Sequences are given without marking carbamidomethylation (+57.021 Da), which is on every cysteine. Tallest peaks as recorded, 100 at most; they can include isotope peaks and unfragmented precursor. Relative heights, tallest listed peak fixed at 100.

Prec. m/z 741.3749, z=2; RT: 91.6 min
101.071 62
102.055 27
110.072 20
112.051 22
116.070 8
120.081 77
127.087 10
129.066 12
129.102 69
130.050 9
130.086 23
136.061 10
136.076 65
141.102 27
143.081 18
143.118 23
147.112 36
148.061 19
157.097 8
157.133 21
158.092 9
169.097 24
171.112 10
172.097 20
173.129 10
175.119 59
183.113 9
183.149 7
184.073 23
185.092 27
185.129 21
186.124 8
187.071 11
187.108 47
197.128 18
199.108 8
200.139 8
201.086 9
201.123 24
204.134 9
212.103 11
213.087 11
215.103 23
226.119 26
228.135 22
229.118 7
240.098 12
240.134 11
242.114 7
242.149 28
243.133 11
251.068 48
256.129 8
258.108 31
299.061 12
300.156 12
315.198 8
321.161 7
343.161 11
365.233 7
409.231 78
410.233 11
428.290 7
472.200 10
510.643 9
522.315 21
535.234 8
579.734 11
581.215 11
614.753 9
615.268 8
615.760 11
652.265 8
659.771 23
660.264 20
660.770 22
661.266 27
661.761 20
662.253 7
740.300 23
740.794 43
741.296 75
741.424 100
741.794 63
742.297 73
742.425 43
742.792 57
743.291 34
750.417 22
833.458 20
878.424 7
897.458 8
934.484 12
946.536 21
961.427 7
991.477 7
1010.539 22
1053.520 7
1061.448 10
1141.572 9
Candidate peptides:
1. DVQEIM[+15.9949]DILPHR, probability 99%
Theoretical neutral mass: 1480.7344 Da
Bonds covered: 8 of 11
Protein match: 3-hydroxyacyl-[acyl-carrier-protein] dehydratase (D9Q98_000823, A0A9D4U010)
Location: 61-72
Species: Chlorella vulgaris
Precursor neutral mass: 1480.735 Da
Annotation: 175.119 (y(1) +R); 409.231 (y(3) +PH); 522.315 (y(4) +L); 750.417 (y(6) +DI); 897.458 (y(7) +M[+15.9949]); 1010.539 (y(8) +I); 215.103 (b(2) +DV); 343.161 (b(3) +Q); 472.200 (b(4) +E); 158.092 (y(1)-NH3); 833.458 (y(7)-CH4SO); 187.108 (a(2)); 101.071 (immonium Q); 102.055 (immonium E); 110.072 (immonium H); 410.233 (y(3) isotope)

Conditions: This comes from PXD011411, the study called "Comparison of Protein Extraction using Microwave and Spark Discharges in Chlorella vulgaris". In terms of species, the sample is from Chlorella vulgaris. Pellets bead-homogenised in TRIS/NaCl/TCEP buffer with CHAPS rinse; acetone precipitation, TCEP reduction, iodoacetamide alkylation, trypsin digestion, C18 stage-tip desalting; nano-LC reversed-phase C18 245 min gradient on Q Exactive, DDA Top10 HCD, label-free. The sample: material: whole cells; treatment: spark discharge; extract: pellet; time: directly processed. Proteolysis was carried out with trypsin. Instrument = Q Exactive; fragmentation = HCD.